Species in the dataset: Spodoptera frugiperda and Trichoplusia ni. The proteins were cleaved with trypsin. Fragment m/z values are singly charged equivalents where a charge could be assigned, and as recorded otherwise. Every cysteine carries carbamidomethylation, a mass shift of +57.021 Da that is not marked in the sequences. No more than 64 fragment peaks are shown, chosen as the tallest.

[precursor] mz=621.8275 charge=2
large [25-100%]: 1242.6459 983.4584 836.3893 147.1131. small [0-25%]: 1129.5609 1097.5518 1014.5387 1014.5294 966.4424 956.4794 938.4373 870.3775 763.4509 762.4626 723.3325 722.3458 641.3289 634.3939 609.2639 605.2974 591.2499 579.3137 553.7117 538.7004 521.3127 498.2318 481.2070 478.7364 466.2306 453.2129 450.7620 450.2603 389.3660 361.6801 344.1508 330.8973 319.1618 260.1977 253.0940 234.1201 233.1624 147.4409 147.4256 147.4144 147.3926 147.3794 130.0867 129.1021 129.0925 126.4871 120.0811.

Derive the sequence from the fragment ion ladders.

The neutral mass calculated from the precursor m/z 621.8275 and charge 2+ is 1241.640 Da.

Here is the y series, read from the C-terminus and starting from water plus a proton (19.018):
y1 147.1131: +128.0953 = K
y2 260.1977: +113.0846 = L/I
y4 521.3127: +261.1150 = a gap, perhaps F + N
y5 634.3939: +113.0812 = L/I
y6 762.4626: +128.0687 = Q
y8 1014.5387: +252.0761 = a gap, perhaps D + H
y9 1129.5609: +115.0222 = D
Delta mass, final y ion to intact peptide (MH+): 113.09 = L/I

For the b series, read from the N-terminus and start from a proton (1.007):
b 344.1508: +343.1435 = a gap of unknown composition
b 481.2070: +137.0562 = H
b 609.2639: +128.0569 = Q
b 722.3458: +113.0819 = L/I
b 836.3893: +114.0435 = N
b 983.4584: +147.0691 = F
Step from the final b ion to the whole peptide (MH+ - H2O): 241.18 = a gap, perhaps K + L/I

Given the precursor mass, the b ion at 344.1508 and the y ion at 1014.5387 break bonds that are 115.03 apart: D

Record: peptide LDDHQLNFIK, matched; mass 1241.640 Da, calculated. The ladders do not distinguish L from I.

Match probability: 0.99
Annotated peaks: 147.1131: y1 | 260.1977: y2 | 521.3127: y4 | 634.3939: y5 | 762.4626: y6 | 450.2603: y7^2 | 1014.5387: y8 | 1129.5609: y9 | 344.1508: b3 | 481.2070: b4 | 609.2639: b5 | 722.3458: b6 | 361.6801: b6^2 | 836.3893: b7 | 983.4584: b8 | 129.1021: y1-18 | 130.0867: y1-17 | 591.2499: b5-18 | 966.4424: b8-17 | 453.2129: a4 | 1242.6459: p | 253.0940: int DH | 120.0811: F immonium